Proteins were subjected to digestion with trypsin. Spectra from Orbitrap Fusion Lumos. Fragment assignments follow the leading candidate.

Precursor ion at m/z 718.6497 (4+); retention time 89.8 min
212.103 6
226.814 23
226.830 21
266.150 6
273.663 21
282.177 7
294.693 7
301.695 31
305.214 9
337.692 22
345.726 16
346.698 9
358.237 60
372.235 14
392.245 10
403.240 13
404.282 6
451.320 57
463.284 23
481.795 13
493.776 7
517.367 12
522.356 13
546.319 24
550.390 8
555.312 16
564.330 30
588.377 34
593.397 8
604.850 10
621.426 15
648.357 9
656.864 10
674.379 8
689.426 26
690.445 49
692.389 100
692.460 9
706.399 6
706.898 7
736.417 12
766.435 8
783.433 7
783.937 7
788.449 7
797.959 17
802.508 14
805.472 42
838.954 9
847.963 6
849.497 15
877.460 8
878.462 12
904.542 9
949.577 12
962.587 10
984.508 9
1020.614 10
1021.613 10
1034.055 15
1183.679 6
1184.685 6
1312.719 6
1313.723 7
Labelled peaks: 305.21 = intact tag, 345.73 = y4++, 404.28 = b1+, 451.32 = y1+, 522.36 = y2+, 593.40 = y3+, 690.45 = y4+, 736.42 = b5+, 849.50 = b6+, 962.59 = b7+
Call: [TMTpro]-VSTGSLIM[Oxidation]VFEVAGEAGAAAPAAK[TMTpro] (fairly high, 90%)
Modified residues: a TMTpro tag on the N-terminus, oxidation on M8 and a TMTpro tag on K24
Formula: C115[13C]14H213N27[15N]4O39S
Theoretical neutral mass: 2870.5709 Da
Error: -0.4 ppm
Intensity explained: 19%
Cleavages seen: 8 of 23
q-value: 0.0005
Neutral mass: 2870.570 Da